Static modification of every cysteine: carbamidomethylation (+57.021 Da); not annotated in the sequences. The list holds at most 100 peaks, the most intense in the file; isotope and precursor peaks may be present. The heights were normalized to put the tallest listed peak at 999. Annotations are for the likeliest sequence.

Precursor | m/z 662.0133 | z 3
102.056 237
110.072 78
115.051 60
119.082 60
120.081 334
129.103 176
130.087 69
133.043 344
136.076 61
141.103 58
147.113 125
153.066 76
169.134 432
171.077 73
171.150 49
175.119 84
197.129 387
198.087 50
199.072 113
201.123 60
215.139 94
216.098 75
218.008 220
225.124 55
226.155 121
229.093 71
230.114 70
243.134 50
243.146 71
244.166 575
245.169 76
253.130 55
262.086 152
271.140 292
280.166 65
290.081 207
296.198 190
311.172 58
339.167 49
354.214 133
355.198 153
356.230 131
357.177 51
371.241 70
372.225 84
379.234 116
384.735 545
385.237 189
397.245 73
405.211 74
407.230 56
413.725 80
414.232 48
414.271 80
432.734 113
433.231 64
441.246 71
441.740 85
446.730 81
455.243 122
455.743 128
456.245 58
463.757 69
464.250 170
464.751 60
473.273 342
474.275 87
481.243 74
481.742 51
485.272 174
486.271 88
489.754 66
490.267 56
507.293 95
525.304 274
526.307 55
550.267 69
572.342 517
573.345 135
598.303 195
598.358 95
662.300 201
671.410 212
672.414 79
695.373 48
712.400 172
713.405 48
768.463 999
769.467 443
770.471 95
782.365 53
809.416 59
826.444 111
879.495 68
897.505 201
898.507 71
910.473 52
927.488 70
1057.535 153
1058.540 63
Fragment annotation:
- imm E, 102.06
- y1-H2O, 129.10
- y1-NH3, 130.09
- imm C(cam), 133.04
- y1, 147.11
- int(PV-CO), 169.13
- int(PV), 197.13
- int(NT-H2O), 198.09
- int(VT), 201.12
- int(EL-CO), 215.14
- int(NT), 216.10
- int(EL-H2O), 225.12
- y2-H2O, 226.16
- int(NN), 229.09
- int(TQ), 230.11
- int(EL), 243.13
- y2, 244.17
- y2 13C, 245.17
- int(TC), 262.09
- int(CE), 290.08
- int(PVV), 296.20
- int(ELN-H2O), 339.17
- y3-H2O, 354.21
- y3-NH3, 355.20
- b2, 356.23
- int(ELN), 357.18
- y3, 372.23
- y7++, 384.74
- y7++ 13C, 385.24
- int(PVVT), 397.25
- b6-NH3++, 405.21
- b6++, 413.73
- b7-H2O++, 455.24
- b7-H2O++ 13C, 455.74
- b7-H2O++ 13C2, 456.25
- b7++, 464.25
- b7++ 13C, 464.75
- y4, 473.27
- y4 13C, 474.28
- b3, 485.27
- b3 13C, 486.27
- int(PVVTQ), 525.30
- int(PVVTQ) 13C, 526.31
- y5, 572.34
- y5 13C, 573.35
- b4, 598.36
- y6, 671.41
- y6 13C, 672.41
- b5-NH3, 695.37
- b5, 712.40
- b5 13C, 713.41
- y7, 768.46
- y7 13C, 769.47
- y7 13C2, 770.47
- b6-NH3, 809.42
- b6, 826.44
- y8-H2O, 879.50
- y8, 897.51
- y8 13C, 898.51
- b7-NH3, 910.47
- b7, 927.49
- y9, 1057.54
- y9 13C, 1058.54
Interpretation: IK(gg)ELNNTCEPVVTQPK, secure, 99%
Modifications: a diglycine remnant of ubiquitin on K2; Matched intensity: 75%; Taxon: Homo sapiens; Observed mass: 1983.018 Da; Order not fixed by the main ion series: I1-K2

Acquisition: Sampled organism(s): Homo sapiens. The sample: strain: U2OS; material: cells; treatment: MG132 (proteasome inhibitor); dose: 10 µM; time: 4 h; medium: DMEM with 10% fetal bovine serum; extract: diGly (K-ε-GG) antibody enrichment; fraction: pool P1. Enzyme used for proteolysis: trypsin. Setup: Q Exactive, HCD.